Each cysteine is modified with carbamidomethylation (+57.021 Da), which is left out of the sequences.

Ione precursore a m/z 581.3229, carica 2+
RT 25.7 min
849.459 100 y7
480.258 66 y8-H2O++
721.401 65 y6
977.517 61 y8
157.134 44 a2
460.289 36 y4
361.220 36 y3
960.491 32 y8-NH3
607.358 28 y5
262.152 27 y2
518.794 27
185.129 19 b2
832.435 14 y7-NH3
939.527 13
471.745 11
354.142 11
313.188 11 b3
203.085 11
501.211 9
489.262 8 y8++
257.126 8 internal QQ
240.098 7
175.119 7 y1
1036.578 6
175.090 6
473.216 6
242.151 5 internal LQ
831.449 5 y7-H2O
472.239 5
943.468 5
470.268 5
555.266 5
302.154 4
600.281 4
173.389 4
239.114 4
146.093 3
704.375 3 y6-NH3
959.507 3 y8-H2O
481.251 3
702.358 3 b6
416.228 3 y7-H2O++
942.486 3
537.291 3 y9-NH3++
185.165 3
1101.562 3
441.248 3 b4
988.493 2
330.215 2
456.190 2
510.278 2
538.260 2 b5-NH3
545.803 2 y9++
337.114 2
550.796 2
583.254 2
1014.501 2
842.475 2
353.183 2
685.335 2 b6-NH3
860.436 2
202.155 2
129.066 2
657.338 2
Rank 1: ALQQNFVVSR 99%
Molecular formula: C51H84N16O15
Explained intensity: 76%
Bond coverage: 9 of 9
Protein match: ATP-binding protein (FEAC_07720, A0A0D8FVM5)
Residues: 91-100

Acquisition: Sample species: Ferrimicrobium acidiphilum DSM 19497. The sample: run type: fraction series; strain: DSM 19497; material: cells; fraction: basic reverse phase fraction 09. The peptides come from proteins digested with trypsin. The measurements used Orbitrap Fusion as the mass spectrometer and HCD for fragmentation.